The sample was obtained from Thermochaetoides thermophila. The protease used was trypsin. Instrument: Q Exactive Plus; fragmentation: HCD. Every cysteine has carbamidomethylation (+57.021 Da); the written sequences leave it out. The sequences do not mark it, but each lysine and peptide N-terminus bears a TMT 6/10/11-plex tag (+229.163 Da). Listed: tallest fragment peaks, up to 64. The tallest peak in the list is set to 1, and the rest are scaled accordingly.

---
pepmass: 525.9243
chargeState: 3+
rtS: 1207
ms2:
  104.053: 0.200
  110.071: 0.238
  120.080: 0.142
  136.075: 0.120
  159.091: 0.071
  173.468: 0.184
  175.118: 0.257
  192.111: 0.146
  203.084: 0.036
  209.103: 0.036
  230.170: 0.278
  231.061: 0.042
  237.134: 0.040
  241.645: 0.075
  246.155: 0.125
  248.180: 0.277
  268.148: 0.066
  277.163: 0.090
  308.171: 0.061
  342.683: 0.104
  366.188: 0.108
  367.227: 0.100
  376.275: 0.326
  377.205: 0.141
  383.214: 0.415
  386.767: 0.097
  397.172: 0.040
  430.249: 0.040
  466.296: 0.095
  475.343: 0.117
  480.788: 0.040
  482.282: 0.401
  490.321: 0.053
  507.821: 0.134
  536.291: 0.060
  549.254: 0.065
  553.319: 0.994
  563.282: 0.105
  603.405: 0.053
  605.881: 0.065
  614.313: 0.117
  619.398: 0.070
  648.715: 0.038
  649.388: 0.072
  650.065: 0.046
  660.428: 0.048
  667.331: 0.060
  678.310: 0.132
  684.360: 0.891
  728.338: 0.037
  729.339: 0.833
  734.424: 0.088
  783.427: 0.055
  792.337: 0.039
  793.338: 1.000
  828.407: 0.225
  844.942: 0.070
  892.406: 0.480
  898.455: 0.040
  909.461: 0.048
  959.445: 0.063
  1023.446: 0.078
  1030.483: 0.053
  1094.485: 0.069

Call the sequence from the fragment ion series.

A neutral mass of 1574.751 Da follows from the precursor at m/z 525.9243 with charge 3+.

The y-ion series, read from the C-terminus, with a start of 19.018 (water plus a proton):
y1 175.118: +156.100 = R
y2 246.155: +71.037 = A
y3 383.214: +137.059 = H
y4 482.282: +99.068 = V
y5 553.319: +71.037 = A
y6 684.360: +131.041 = M
y7 783.427: +99.067 = V
y8 898.455: +115.028 = D
Step from the last y ion to MH+: 677.30 = an unassigned stretch

The b ions, taken from the N-terminus, build up from a proton (1.007):
b1 377.205: +376.198 = M(+15.99) with the terminal +229.16
b2 563.282: +186.077 = W
b3 678.310: +115.028 = D
b4 793.338: +115.028 = D
b5 892.406: +99.068 = V
b6 1023.446: +131.040 = M
b7 1094.485: +71.039 = A

The peptide in the match is M(+15.99)WDDVMAVHAR, at 1574.754 Da by calculation.

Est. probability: 0.99
What each peak is: 104.053 = M immonium; 110.071 = H immonium; 159.091 = W immonium; 175.118 = y1; 192.111 = y3(2+); 203.084 = int(MA); 209.103 = int(HA); 230.170 = intact tag; 231.061 = int(DD); 237.134 = int(VH); 241.645 = y4(2+); 246.155 = y2; 277.163 = y5(2+); 308.171 = int(AVH); 342.683 = y6(2+); 366.188 = y3-17; 377.205 = b1; 383.214 = y3; 482.282 = y4; 536.291 = y5-17; 553.319 = y5; 563.282 = b2; 614.313 = b3-64; 667.331 = y6-17; 678.310 = b3; 684.360 = y6; 729.339 = b4-64; 783.427 = y7; 793.338 = b4; 828.407 = b5-64; 892.406 = b5; 898.455 = y8; 959.445 = b6-64; 1023.446 = b6; 1030.483 = b7-64; 1094.485 = b7